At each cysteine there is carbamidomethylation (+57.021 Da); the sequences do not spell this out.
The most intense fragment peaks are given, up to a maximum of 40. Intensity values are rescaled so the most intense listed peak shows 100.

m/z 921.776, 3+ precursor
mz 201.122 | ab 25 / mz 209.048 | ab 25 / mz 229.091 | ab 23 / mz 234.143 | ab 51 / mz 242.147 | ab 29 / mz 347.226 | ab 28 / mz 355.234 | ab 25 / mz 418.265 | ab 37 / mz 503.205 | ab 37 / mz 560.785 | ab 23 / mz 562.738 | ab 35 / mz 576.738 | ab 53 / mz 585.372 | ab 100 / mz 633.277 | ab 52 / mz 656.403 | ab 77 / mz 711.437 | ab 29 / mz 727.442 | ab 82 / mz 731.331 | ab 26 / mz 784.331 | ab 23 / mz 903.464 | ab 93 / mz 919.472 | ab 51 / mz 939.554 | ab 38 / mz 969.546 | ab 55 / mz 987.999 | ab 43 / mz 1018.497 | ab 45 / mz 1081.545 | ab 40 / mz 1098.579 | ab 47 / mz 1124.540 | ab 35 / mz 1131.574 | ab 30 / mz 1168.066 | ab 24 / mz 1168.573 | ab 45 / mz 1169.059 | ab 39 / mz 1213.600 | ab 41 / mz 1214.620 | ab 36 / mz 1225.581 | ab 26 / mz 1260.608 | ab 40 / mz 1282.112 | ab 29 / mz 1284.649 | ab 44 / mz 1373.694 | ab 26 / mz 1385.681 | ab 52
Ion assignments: no assignments
Proposed peptide: no confident match
Precursor neutral mass: 2762.306 Da

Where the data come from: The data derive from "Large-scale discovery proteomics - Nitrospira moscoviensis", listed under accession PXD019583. Origin (species): Nitrospira moscoviensis. The sample: run type: fraction series; strain: M-1; genome: NZ_CP011801.1; material: cells; medium: NOB mineral salts medium with nitrite; setting: membrane bioreactor, steady state; extract: soluble protein fraction, high pH reversed-phase fractionated; fraction: high pH fraction 5. Proteolysis was carried out with trypsin. MS/MS acquired on Q Exactive.